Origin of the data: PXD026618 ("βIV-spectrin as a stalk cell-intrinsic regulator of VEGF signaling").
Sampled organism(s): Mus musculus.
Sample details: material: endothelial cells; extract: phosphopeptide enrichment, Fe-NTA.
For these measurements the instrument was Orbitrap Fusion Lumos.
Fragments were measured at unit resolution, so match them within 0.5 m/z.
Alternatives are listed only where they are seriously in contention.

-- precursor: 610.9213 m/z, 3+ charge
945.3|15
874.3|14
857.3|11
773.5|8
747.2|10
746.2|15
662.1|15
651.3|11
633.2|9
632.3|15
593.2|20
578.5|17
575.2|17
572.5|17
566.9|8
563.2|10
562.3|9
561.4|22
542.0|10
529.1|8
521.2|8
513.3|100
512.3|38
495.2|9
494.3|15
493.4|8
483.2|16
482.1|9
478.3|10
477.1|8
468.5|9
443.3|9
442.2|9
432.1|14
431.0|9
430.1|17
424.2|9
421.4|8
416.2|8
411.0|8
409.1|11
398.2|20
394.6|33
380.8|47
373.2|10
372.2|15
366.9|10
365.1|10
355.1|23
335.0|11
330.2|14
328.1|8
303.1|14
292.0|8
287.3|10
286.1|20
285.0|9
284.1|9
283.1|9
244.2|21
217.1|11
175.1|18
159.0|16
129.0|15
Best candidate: SVSHGS(+79.97)NHAQNAEEQR
Reliability: 95%
Formula: C68H108N27O31P
Error: -1.2 ppm
Explained intensity: 29%
Species: Mus musculus
Measured neutral mass: 1829.742 Da
Residues the ladder does not order: S1-H4, G5-N7
Fragment assignments: 394.6 [b8-H3PO4++]; 561.4 [y4]; 286.1 [y2-NH3]; 175.1 [y1]; 578.5 [precursor-H3PO4+++]; 159.0 [a2]; 945.3 [y8]; 494.3 [b10-H3PO4++]; 632.3 [y5]; 746.2 [y6]; 303.1 [y2]; 432.1 [y3]; 874.3 [y7]; 651.3 [b7-H3PO4 or b13-H3PO4++]; 857.3 [y7-NH3]; 542.0 [y9++]; 562.3 [y4 M+1]; 411.0 [b4]